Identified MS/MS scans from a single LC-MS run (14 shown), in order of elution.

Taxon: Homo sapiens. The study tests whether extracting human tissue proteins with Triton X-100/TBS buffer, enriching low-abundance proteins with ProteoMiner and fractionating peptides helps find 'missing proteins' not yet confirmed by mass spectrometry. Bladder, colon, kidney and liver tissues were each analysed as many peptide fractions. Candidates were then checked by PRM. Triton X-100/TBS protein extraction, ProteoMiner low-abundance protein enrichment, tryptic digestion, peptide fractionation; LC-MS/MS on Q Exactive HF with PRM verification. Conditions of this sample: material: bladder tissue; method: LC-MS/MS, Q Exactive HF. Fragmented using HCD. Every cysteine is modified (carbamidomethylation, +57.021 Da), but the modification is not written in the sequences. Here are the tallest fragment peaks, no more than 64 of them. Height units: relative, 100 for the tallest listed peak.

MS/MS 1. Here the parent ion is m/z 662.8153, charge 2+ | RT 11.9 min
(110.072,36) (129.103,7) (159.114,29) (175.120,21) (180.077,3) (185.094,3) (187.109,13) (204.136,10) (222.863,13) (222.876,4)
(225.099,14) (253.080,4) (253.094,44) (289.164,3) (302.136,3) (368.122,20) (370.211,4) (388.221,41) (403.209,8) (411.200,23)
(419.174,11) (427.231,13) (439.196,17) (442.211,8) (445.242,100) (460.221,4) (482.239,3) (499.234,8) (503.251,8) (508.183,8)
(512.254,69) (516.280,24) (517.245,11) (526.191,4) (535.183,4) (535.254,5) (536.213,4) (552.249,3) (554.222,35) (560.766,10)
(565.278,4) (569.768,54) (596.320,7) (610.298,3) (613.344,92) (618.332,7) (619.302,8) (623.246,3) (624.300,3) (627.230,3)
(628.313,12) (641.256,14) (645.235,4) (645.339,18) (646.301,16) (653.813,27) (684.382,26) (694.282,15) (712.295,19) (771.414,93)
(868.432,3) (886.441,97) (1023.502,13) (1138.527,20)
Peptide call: SVDHDSAPLNNR
Posterior probability: 99%
Molecular formula: C53H85N19O21
Matched intensity: 70%
Organism: Homo sapiens
Measured neutral mass: 1323.616 Da
Stretches of unproven order: P8-L9
Marked peaks: 110.072: imm H, 159.114: a2, 175.120: y1, 187.109: b2, 225.099: int. DH-CO, 253.094: int. DH, 289.164: y2, 302.136: b3, 368.122: int. DHD, 403.209: y3, 411.200: a4, 439.196: b4, 503.251: y9-H2O 2+, 512.254: y9 2+, 536.213: b5-H2O, 554.222: b5, 560.766: y10-H2O 2+, 569.768: y10 2+, 596.320: y5-NH3, 610.298: y11-H2O 2+, 613.344: y5, 619.302: y11 2+, 623.246: b6-H2O, 641.256: b6, 653.813: precursor-H2O 2+, 684.382: y6, 694.282: b7-H2O, 712.295: b7, 771.414: y7, 868.432: y8-H2O, 886.441: y8, 1023.502: y9, 1138.527: y10

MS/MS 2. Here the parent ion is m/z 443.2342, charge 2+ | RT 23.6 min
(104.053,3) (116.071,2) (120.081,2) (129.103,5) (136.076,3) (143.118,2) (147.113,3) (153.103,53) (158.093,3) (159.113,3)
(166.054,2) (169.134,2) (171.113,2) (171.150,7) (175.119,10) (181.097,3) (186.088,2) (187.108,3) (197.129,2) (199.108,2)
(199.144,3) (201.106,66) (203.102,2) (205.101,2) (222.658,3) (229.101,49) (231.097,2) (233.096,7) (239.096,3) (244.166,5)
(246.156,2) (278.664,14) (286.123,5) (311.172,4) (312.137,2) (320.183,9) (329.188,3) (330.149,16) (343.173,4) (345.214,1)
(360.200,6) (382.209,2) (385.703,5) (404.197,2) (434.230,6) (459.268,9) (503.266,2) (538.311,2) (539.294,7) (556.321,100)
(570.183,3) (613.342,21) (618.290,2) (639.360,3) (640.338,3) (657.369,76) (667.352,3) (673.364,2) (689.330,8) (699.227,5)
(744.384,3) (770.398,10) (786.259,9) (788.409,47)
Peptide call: PMTPVNAR
Posterior probability: 99%
Molecular formula: C37H64N12O11S
Matched intensity: 74%
Organism: Homo sapiens
Measured neutral mass: 884.454 Da
Stretches of unproven order: none
Marked peaks: 104.053: imm M, 158.093: y1-NH3, 169.134: int. PV-CO, 171.113: int. TP-CO, 175.119: y1, 181.097: int. TP-H2O, 186.088: int. NA, 197.129: int. PV, 199.108: int. TP, 201.106: a2, 205.101: int. MT-CO, 229.101: b2, 233.096: int. MT, 246.156: y2, 278.664: y5 2+, 311.172: int. PVN, 312.137: b3-H2O, 320.183: y6-H2O 2+, 329.188: y6 2+, 330.149: b3, 343.173: y3-NH3, 360.200: y3, 382.209: int. PVNA, 385.703: y7-H2O 2+, 434.230: precursor-H2O 2+, 459.268: y4, 539.294: y5-NH3, 556.321: y5, 639.360: y6-H2O, 640.338: y6-NH3, 657.369: y6, 770.398: y7-H2O, 788.409: y7

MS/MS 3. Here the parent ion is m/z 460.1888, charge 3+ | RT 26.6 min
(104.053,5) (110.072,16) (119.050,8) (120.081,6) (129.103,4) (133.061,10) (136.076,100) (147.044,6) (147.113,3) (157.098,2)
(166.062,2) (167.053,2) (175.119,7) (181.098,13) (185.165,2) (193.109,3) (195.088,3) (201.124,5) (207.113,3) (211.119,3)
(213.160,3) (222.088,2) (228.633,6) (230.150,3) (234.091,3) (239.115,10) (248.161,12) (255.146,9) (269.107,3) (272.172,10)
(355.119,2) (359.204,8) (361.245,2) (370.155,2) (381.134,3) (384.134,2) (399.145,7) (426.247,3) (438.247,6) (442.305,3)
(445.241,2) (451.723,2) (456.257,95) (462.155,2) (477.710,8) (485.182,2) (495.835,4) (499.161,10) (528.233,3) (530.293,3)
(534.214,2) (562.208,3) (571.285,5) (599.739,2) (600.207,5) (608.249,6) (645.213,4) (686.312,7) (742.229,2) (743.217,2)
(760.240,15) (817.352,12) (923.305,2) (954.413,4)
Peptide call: YCTHMDDPSPR
Posterior probability: 99%
Molecular formula: C56H83N17O20S2
Matched intensity: 71%
Organism: Homo sapiens
Measured neutral mass: 1377.545 Da
Stretches of unproven order: none
Marked peaks: 104.053: imm M, 110.072: imm H, 136.076: imm Y, 175.119: y1, 211.119: int. TH-CO, 228.633: y4 2+, 239.115: int. TH, 255.146: y2-NH3, 269.107: int. HM, 272.172: y2, 359.204: y3, 370.155: int. THM, 381.134: int. CTH-H2O, 384.134: int. HMD, 399.145: int. CTH, 438.247: y4-H2O, 456.257: y4, 462.155: b7 2+, 477.710: y8 2+, 485.182: int. THMD, 499.161: int. HMDD, 528.233: y9 2+, 534.214: a4, 562.208: b4, 571.285: y5, 599.739: y10-NH3 2+, 608.249: y10 2+, 686.312: y6, 817.352: y7, 923.305: b7, 954.413: y8

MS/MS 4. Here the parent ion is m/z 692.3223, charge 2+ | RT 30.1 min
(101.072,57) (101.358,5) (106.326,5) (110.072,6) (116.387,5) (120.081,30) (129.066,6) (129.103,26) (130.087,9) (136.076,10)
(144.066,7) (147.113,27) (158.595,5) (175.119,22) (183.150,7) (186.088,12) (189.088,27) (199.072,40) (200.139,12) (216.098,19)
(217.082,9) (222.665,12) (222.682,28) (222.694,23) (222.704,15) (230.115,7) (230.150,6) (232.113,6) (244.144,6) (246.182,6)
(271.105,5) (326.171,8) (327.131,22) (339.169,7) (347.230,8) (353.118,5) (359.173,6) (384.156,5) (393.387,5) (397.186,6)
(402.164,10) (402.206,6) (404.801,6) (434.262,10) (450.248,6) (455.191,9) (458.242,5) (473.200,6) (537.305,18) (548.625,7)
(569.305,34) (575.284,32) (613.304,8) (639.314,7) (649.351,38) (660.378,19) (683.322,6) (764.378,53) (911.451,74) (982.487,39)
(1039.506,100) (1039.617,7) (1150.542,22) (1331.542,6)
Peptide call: DTQGAFDSQSTVK
Posterior probability: 99%
Molecular formula: C57H90N16O24
Matched intensity: 67%
Organism: Homo sapiens
Measured neutral mass: 1382.630 Da
Stretches of unproven order: D1-T2, S8-Q9
Marked peaks: 101.072: imm Q, 120.081: imm F, 129.066: int. GA, 129.103: y1-H2O, 130.087: y1-NH3, 147.113: y1, 186.088: int. QG, 189.088: a2, 199.072: b2-H2O, 216.098: int. SQ, 217.082: b2, 230.115: int. TQ, 246.182: y2, 327.131: b3-H2O, 347.230: y3, 384.156: b4-H2O, 402.164: b4, 434.262: y4, 455.191: b5-H2O, 473.200: b5, 575.284: y11-H2O 2+, 649.351: y6, 683.322: precursor-H2O 2+, 764.378: y7, 911.451: y8, 982.487: y9, 1039.506: y10, 1150.542: y11-NH3

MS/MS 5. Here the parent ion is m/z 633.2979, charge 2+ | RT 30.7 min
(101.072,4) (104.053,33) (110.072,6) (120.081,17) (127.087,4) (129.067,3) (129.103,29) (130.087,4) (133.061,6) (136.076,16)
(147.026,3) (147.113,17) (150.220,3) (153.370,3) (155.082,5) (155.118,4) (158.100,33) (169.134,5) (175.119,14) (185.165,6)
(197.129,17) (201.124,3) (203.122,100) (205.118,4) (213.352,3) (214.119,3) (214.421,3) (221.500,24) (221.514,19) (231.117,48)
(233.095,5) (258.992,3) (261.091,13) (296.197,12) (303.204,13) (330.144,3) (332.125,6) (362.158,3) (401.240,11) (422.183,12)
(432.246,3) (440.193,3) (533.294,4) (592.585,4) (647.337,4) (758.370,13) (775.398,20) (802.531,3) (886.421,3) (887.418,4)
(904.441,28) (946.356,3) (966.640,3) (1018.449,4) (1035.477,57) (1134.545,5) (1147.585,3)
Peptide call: MVMEQNTEGVK
Posterior probability: 99%
Molecular formula: C51H88N14O19S2
Matched intensity: 61%
Organism: Homo sapiens
Measured neutral mass: 1264.581 Da
Stretches of unproven order: G9-V10
Marked peaks: 101.072: imm Q, 104.053: imm M, 129.103: y1-H2O, 130.087: y1-NH3, 147.113: y1, 203.122: a2, 231.117: b2, 233.095: int. ME-CO, 261.091: int. ME, 303.204: y3, 362.158: b3, 432.246: y4, 533.294: y5, 647.337: y6, 758.370: y7-NH3, 775.398: y7, 886.421: y8-H2O, 887.418: y8-NH3, 904.441: y8, 1018.449: y9-NH3, 1035.477: y9, 1134.545: y10

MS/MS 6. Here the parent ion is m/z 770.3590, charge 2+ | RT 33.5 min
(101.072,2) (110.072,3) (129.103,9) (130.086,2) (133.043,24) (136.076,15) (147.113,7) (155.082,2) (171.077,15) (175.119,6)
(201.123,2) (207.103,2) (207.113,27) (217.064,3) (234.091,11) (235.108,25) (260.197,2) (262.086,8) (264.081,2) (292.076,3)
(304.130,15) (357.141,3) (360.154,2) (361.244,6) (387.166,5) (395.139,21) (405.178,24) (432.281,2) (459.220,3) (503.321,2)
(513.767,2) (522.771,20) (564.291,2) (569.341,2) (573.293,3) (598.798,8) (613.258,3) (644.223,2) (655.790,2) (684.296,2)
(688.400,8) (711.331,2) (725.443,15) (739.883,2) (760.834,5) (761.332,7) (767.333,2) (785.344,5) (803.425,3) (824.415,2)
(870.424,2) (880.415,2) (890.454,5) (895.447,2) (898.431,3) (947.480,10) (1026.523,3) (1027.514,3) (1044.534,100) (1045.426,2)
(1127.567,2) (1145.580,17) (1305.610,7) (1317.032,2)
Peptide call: AYCTPGSDGQAATLK
Posterior probability: 99%
Molecular formula: C64H102N18O24S
Matched intensity: 70%
Organism: Homo sapiens
Measured neutral mass: 1538.703 Da
Stretches of unproven order: A1-Y2, G9-Q10
Marked peaks: 101.072: imm Q, 129.103: y1-H2O, 130.086: y1-NH3, 133.043: imm C(cam), 136.076: imm Y, 147.113: y1, 155.082: int. PG, 207.113: a2, 234.091: int. CT-CO, 235.108: b2, 260.197: y2, 262.086: int. CT, 357.141: int. PGSD, 361.244: y3, 395.139: b3, 432.281: y4, 503.321: y5, 513.767: y11-H2O 2+, 522.771: y11 2+, 564.291: y12-H2O 2+, 573.293: y12 2+, 688.400: y7, 803.425: y8, 890.454: y9, 947.480: y10, 1026.523: y11-H2O, 1027.514: y11-NH3, 1044.534: y11, 1127.567: y12-H2O, 1145.580: y12, 1305.610: y13

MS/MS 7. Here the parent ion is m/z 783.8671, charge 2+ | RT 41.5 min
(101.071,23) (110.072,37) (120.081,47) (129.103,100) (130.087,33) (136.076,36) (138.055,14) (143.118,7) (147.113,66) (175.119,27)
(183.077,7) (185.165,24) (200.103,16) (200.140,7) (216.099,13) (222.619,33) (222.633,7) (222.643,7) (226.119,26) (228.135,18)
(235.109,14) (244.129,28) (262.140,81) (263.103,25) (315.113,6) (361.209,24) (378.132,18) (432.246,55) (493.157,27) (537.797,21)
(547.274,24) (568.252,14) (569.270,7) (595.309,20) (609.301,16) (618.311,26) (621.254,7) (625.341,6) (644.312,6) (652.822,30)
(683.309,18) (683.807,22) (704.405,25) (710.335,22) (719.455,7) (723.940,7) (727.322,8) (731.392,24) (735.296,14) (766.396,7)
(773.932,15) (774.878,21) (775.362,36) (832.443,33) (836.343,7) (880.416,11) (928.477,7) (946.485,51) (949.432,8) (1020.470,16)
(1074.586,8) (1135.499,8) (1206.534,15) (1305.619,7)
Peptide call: FDDDKNTLADAVDK
Posterior probability: 99%
Molecular formula: C66H103N17O27
Matched intensity: 67%
Organism: Homo sapiens
Measured neutral mass: 1565.720 Da
Stretches of unproven order: none
Marked peaks: 120.081: imm F, 129.103: y1-H2O, 130.087: y1-NH3, 147.113: y1, 216.099: int. NT, 235.109: a2, 244.129: y2-H2O, 262.140: y2, 263.103: b2, 361.209: y3, 378.132: b3, 432.246: y4, 493.157: b4, 537.797: y10 2+, 547.274: y5, 568.252: b10 2+, 595.309: y11 2+, 618.311: y6, 621.254: b5, 644.312: y12-NH3 2+, 652.822: y12 2+, 710.335: y13 2+, 731.392: y7, 735.296: b6, 775.362: precursor-NH3 2+, 832.443: y8, 836.343: b7, 928.477: y9-H2O, 946.485: y9, 949.432: b8, 1020.470: b9, 1074.586: y10, 1135.499: b10, 1206.534: b11, 1305.619: b12

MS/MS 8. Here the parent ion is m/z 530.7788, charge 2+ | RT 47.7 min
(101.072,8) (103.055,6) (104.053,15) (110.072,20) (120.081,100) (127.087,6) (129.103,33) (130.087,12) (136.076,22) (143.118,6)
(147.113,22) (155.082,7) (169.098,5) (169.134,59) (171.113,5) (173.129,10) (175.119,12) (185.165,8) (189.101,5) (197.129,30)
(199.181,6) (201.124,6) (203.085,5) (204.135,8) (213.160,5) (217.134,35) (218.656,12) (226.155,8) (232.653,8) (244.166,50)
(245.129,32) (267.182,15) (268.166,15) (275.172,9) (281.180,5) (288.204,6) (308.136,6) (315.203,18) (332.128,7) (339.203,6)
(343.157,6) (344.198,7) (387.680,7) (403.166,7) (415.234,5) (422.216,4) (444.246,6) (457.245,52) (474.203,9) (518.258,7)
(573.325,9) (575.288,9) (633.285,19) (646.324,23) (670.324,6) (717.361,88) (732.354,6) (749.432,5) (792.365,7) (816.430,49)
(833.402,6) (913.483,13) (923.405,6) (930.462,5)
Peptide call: FPVAAMEAPK
Posterior probability: 99%
Molecular formula: C49H77N11O13S
Matched intensity: 71%
Organism: Homo sapiens
Measured neutral mass: 1059.543 Da
Stretches of unproven order: none
Marked peaks: 104.053: imm M, 120.081: imm F, 129.103: y1-H2O, 130.087: y1-NH3, 143.118: int. VA-CO, 147.113: y1, 169.098: int. AP, 169.134: int. PV-CO, 171.113: int. VA, 197.129: int. PV, 203.085: int. AM, 217.134: a2, 226.155: y2-H2O, 244.166: y2, 245.129: b2, 268.166: int. PVA, 315.203: y3, 332.128: int. AME, 339.203: int. PVAA, 344.198: b3, 403.166: int. AAME, 415.234: b4, 444.246: y4, 457.245: y9 2+, 575.288: y5, 646.324: y6, 717.361: y7, 816.430: y8, 913.483: y9

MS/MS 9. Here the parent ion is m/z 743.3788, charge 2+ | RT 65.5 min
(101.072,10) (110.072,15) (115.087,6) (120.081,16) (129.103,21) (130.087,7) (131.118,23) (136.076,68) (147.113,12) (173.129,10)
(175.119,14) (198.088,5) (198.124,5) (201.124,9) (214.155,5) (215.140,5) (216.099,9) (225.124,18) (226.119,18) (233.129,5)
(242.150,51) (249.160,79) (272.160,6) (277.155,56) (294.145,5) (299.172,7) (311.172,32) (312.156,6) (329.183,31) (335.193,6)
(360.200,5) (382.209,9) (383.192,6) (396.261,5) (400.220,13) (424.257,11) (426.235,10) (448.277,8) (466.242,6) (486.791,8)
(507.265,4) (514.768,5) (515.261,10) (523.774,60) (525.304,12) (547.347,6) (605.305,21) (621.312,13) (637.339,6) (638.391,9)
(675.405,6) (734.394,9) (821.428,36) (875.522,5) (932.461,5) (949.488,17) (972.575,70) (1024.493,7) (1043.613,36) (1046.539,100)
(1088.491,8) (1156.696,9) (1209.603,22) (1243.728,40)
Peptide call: YIYPQSLNFANR
Posterior probability: 99%
Molecular formula: C69H100N18O19
Matched intensity: 59%
Organism: Homo sapiens
Measured neutral mass: 1484.743 Da
Stretches of unproven order: Y1-I2, A10-N11
Marked peaks: 101.072: imm Q, 120.081: imm F, 136.076: imm Y, 173.129: int. SL-CO, 175.119: y1, 198.088: int. QS-H2O, 198.124: int. PQ-CO, 201.124: int. SL, 216.099: int. QS, 226.119: int. PQ, 249.160: a2, 277.155: b2, 311.172: int. QSL-H2O, 329.183: int. QSL, 360.200: y3, 426.235: int. PQSL, 466.242: y8-H2O 2+, 507.265: y4, 514.768: y9-H2O 2+, 515.261: y9-NH3 2+, 523.774: y9 2+, 605.305: y10 2+, 621.312: y5, 734.394: y6, 821.428: y7, 932.461: y8-NH3, 949.488: y8, 1046.539: y9, 1209.603: y10

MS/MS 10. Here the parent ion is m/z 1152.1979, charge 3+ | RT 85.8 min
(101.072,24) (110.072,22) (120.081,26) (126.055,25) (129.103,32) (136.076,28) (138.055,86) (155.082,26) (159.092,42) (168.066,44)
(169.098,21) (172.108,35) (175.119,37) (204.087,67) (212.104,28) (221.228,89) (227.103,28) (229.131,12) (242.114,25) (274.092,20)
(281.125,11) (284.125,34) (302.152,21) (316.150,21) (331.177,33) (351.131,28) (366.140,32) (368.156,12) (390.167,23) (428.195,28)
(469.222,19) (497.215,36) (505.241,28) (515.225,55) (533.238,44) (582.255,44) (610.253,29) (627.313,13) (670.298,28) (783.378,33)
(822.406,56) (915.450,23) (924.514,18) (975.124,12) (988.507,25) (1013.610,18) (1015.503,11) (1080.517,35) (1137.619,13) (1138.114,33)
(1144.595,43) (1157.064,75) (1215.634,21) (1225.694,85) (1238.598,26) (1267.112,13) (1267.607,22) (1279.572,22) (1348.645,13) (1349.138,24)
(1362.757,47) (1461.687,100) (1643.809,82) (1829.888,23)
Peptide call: SSGPGFPEYGYPADTVWPAMEQVSSRPTSPEK
Posterior probability: 90%
Molecular formula: C154H224N38O51S
Matched intensity: 46%
Organism: Homo sapiens
Measured neutral mass: 3453.572 Da
Stretches of unproven order: S1-F6, P7-E8, P12-D14, T15-V16, P18-E21, Q22-V23, S24-K32
Marked peaks: 101.072: imm Q, 120.081: imm F, 129.103: y1-H2O, 136.076: imm Y, 159.092: imm W, 212.104: int. GPG, 242.114: int. SGP, 284.125: int. PAD, 302.152: int. PGF, 316.150: int. DTV, 368.156: b5-H2O, 390.167: int. PEY, 505.241: a6, 515.225: b6-H2O, 533.238: b6, 610.253: int. PEYGY, 822.406: y15 2+, 915.450: y16 2+, 988.507: y9, 1015.503: y18 2+, 1157.064: y21 2+, 1215.634: y11, 1238.598: y22 2+, 1267.112: y23 2+, 1267.607: y23 2+ isotope, 1348.645: y24 2+, 1349.138: y24 2+ isotope, 1461.687: y26 2+, 1643.809: y15, 1829.888: y16

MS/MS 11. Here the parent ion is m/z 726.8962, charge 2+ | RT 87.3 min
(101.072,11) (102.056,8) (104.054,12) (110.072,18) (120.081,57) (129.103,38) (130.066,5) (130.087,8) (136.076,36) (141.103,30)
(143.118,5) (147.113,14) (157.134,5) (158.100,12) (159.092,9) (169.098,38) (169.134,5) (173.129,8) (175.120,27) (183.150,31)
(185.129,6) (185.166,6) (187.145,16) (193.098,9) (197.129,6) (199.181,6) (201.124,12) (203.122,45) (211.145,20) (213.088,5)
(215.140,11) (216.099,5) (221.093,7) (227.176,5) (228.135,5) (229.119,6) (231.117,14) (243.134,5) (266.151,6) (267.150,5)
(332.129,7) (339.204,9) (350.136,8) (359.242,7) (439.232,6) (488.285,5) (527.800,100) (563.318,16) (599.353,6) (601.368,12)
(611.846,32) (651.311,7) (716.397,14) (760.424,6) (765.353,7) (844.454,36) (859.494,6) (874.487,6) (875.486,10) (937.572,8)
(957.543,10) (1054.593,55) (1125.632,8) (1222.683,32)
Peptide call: MVPAPIQDLEALR
Posterior probability: 99%
Molecular formula: C64H109N17O19S
Matched intensity: 64%
Organism: Homo sapiens
Measured neutral mass: 1451.778 Da
Stretches of unproven order: M1-V2, A11-L12
Marked peaks: 101.072: imm Q, 102.056: imm E, 104.054: imm M, 141.103: int. PA-CO, 157.134: int. AL-CO, 169.098: int. PA, 169.134: int. VP-CO, 175.120: y1, 183.150: int. PI-CO, 185.129: int. AL, 197.129: int. VP, 201.124: int. DL-CO, 203.122: a2, 211.145: int. PI, 215.140: int. LE-CO, 229.119: int. DL, 231.117: b2, 243.134: int. LE, 266.151: int. PAP, 339.204: int. PIQ, 359.242: y3, 488.285: y4, 527.800: y9 2+, 563.318: y10 2+, 601.368: y5, 611.846: y11 2+, 716.397: y6, 844.454: y7, 957.543: y8, 1054.593: y9, 1125.632: y10, 1222.683: y11

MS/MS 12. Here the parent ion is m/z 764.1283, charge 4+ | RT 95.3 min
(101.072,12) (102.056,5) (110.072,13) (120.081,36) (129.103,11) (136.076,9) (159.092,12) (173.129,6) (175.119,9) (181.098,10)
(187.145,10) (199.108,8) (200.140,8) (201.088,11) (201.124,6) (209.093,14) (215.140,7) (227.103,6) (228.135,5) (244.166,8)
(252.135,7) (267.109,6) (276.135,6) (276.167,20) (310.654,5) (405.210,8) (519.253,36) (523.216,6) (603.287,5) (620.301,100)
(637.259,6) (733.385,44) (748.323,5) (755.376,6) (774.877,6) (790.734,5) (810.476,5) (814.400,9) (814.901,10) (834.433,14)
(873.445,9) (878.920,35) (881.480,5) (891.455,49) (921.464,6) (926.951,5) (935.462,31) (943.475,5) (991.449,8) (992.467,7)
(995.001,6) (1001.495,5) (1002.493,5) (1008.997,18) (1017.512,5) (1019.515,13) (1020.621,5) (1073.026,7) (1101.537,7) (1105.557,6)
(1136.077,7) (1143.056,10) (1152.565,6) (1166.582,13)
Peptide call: EPAENNKPELTWVHEIFQGTLTNETR
Posterior probability: 90%
Molecular formula: C134H205N37O45
Matched intensity: 79%
Organism: Homo sapiens
Measured neutral mass: 3052.484 Da
Stretches of unproven order: E1-P2, A3-K7, P8-I16
Marked peaks: 101.072: imm Q, 102.056: a1, 110.072: imm H, 120.081: imm F, 159.092: imm W, 175.119: y1, 187.145: int. LT-CO, 199.108: a2, 201.088: int. AE, 209.093: b2-H2O, 215.140: int. LT, 227.103: b2, 267.109: int. HE, 276.135: int. FQ, 276.167: y2, 310.654: y5 2+, 405.210: y3, 519.253: y4, 523.216: b5-H2O, 620.301: y5, 637.259: b6-H2O, 733.385: y6, 814.400: b14-H2O 2+, 814.901: b14-H2O 2+ isotope, 834.433: y7, 873.445: y8-H2O, 878.920: b15-H2O 2+, 891.455: y8, 935.462: b16-H2O 2+, 991.449: b9-H2O, 1001.495: y9-H2O, 1002.493: y9-NH3, 1008.997: b17-H2O 2+, 1019.515: y9, 1073.026: b18-H2O 2+, 1101.537: b19-H2O 2+, 1136.077: y19 2+, 1166.582: y10

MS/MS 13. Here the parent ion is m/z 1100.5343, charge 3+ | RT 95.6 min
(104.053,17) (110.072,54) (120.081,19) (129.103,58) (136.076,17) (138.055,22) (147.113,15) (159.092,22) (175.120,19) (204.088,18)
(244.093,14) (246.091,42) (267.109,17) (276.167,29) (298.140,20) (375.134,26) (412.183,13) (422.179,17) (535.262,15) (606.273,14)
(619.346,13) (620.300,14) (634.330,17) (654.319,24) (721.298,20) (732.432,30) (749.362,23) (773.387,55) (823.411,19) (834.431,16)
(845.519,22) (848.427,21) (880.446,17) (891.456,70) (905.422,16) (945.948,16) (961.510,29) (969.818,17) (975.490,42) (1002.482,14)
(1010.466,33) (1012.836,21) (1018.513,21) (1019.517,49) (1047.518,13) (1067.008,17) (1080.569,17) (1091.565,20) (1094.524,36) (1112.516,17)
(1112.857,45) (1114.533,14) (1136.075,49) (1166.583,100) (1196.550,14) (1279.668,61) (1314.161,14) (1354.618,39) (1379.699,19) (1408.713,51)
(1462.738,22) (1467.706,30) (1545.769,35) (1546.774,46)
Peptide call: MNEPAENNKPELTWVHEIFQGTLTNETR isolated at M+1
Posterior probability: 90%
Molecular formula: C143H220N40O48S
Matched intensity: 60%
Organism: Homo sapiens
Measured neutral mass: 3298.581 Da (M+1 peak)
Stretches of unproven order: M1-N2, P4-E6, N7-K9, P10-V15, T22-L23, T24-E26
Marked peaks: 104.053: imm M, 110.072: imm H, 120.081: imm F, 159.092: imm W, 175.120: y1, 244.093: int. NE, 246.091: b2, 267.109: int. HE, 276.167: y2, 298.140: int. EPA, 375.134: b3, 412.183: int. NEPA, 620.300: y5, 654.319: int. PAENNK, 773.387: y13 2+, 834.431: y7, 891.456: y8, 945.948: b16 2+, 975.490: y25 3+, 1002.482: y9-NH3, 1010.466: b17 2+, 1019.517: y9, 1067.008: b18 2+, 1094.524: precursor-NH3 3+, 1136.075: y19 2+, 1166.583: y10, 1279.668: y11, 1314.161: y22 2+, 1408.713: y12, 1462.738: y25 2+, 1545.769: y13, 1546.774: y13 isotope

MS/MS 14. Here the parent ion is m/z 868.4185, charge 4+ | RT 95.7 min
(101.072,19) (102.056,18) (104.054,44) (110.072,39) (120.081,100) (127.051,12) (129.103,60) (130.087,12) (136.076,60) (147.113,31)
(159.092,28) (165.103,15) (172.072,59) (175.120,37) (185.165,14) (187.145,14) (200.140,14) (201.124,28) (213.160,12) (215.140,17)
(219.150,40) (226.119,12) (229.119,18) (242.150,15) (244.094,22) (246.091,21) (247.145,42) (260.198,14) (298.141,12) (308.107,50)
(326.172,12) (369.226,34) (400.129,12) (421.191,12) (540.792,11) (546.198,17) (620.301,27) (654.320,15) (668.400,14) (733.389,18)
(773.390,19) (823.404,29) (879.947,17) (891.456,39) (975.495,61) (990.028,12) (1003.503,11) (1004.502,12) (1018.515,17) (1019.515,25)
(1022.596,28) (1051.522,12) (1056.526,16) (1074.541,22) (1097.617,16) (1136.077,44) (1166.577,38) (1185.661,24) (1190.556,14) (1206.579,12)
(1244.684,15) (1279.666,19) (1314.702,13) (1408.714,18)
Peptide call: GNMNEPAENNKPELTWVHEIFQGTLTNETR isolated at M+1
Posterior probability: 90%
Molecular formula: C149H229N43O51S
Matched intensity: 51%
Organism: Homo sapiens
Measured neutral mass: 3469.645 Da (M+1 peak)
Stretches of unproven order: G1-N2, P6-K11, P12-V17, G23-T24, T26-T29
Marked peaks: 101.072: imm Q, 102.056: imm E, 104.054: imm M, 110.072: imm H, 120.081: imm F, 159.092: imm W, 172.072: b2, 175.120: y1, 187.145: int. LT-CO, 215.140: int. LT, 244.094: int. NE, 246.091: int. NM, 298.141: int. EPA, 400.129: b4-NH3, 546.198: b5, 620.301: y5, 654.320: int. PAENNK, 733.389: y6, 773.390: y13 2+, 891.456: y8, 975.495: y25 3+, 1018.515: y26 3+, 1019.515: y9, 1056.526: y27 3+, 1136.077: y19 2+, 1166.577: y10, 1279.666: y11, 1408.714: y12